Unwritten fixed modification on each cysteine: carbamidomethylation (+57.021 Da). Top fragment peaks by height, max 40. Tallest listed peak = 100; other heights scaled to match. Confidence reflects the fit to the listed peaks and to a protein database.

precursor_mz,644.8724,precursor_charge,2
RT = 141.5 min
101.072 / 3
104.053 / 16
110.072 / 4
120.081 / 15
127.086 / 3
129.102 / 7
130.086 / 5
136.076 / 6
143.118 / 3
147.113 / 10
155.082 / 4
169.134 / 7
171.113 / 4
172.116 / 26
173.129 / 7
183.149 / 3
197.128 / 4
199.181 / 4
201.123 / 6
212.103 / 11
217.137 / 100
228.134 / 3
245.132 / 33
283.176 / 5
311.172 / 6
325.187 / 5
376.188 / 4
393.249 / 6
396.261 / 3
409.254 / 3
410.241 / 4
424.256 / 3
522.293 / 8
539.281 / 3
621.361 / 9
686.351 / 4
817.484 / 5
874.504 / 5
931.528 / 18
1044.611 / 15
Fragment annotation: y1 +K (147.11); y3 +FV (393.25); y4 +E (522.29); y5 +V (621.36); y7 +PV (817.48); y8 +G (874.50); y9 +G (931.53); y10 +L (1044.61); b2 +MI (245.13); y1-H2O (129.10); y1-NH3 (130.09); a2 (217.14); int GP-CO (127.09); int LG-CO (143.12); int GP (155.08); int PV-CO (169.13); int LG (171.11); int PV (197.13); int GGP (212.10); int LGG (228.13); int GGPV (311.17); int LGGP (325.19); int VEF (376.19); imm. M (104.05); imm. F (120.08)
First choice: MILGGPVVEFVK
Reliability: very high, 99%
Calculated mass: 1287.7261 Da | Precursor mass error: +3.2 ppm | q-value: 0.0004 | Neutral mass: 1287.730 Da | Residues whose order the peaks leave open: M1-I2, P6-V7, F10-V11

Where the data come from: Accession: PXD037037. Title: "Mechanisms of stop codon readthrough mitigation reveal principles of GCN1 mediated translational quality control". Organisms in this study: Caenorhabditis elegans and Homo sapiens. Protease used: trypsin. Acquisition: HCD on Q Exactive HF.